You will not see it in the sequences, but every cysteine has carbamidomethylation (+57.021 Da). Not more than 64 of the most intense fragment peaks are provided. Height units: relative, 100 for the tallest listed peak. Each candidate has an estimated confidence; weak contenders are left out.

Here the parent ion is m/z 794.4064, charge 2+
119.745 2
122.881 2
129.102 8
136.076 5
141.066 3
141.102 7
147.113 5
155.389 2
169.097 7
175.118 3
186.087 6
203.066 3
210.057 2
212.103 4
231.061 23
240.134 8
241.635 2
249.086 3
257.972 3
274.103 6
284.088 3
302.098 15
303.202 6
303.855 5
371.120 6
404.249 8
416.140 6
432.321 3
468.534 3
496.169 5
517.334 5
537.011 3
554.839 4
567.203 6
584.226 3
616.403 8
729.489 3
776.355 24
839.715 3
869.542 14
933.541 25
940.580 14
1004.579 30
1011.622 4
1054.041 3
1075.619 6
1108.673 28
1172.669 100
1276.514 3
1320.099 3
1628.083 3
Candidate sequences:
  DDANPAAGM(+15.99)IVLTGVK | 0.99
Chemical formula: C67H114N18O24S
Precursor mass error: +0.5 ppm
Intensity explained: 80%
Cleavages seen: 12 of 15
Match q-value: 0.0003
Organism: Nitrososphaera viennensis
Precursor neutral mass: 1586.798 Da
Peaks accounted for: y1-H2O = 129.102, PA-CO internal = 141.102, y1 = 147.113, PA internal = 169.097, AN internal = 186.087, a2 = 203.066, NP internal = 212.103, b2 = 231.061, PAA internal = 240.134, a3 = 274.103, b3-H2O = 284.088, b3 = 302.098, y3 = 303.202, y4 = 404.249, b4 = 416.140, b5-NH3 = 496.169, y5 = 517.334, b6-NH3 = 567.203, b6 = 584.226, y6 = 616.403, y7 = 729.489, y9-CH4SO = 869.542, y9 = 933.541, y10-CH4SO = 940.580, y10 = 1004.579, y11-CH4SO = 1011.622, y11 = 1075.619, y12-CH4SO = 1108.673, y12 = 1172.669

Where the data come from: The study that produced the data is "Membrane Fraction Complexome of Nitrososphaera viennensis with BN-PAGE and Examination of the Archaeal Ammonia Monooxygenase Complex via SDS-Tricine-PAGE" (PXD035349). This sample is of Nitrososphaera viennensis EN76 origin. Sample details: strain: EN76; material: membrane fraction; medium: freshwater medium with ammonium chloride and pyruvate; setting: continuous bioreactor culture; extract: n-dodecyl-beta-D-maltoside solubilised membrane proteins, gel bands. Proteolytic enzyme: trypsin. Analysis was carried out on Q Exactive HF. Where isotope peaks gave a fragment's charge, it was converted to its singly charged m/z.